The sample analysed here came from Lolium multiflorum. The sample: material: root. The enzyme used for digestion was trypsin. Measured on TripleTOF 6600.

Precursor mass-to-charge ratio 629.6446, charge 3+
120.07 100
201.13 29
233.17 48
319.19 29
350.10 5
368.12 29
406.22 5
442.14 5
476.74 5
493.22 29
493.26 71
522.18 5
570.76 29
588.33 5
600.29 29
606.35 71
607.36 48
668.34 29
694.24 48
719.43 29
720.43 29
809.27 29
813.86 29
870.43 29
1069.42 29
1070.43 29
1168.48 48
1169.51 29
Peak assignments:
319.19	y3 +TAK
406.22	y4 +S
493.26	y5 +S
606.35	y6 +L
719.43	y7 +L
813.86	y16 2+
870.43	y17 2+ +L
1069.42	b10
1168.48	b11 +V
201.13	y2-NH3
588.33	y6-H2O
233.17	a2
368.12	int DDH
1070.43	b10 13C
Match: FLDDHPGGDDVLLSSTAK
Estimated confidence: 0.90
Modified residues: none
Calculated mass: 1885.9058 Da
Mass error: +3.3 ppm
Matched intensity: 53%
Cleavages seen: 8 of 17
Source protein: Cytochrome b5 heme-binding domain-containing protein (QYE76_059089, A0AAD8WT10)
Taxon: Lolium multiflorum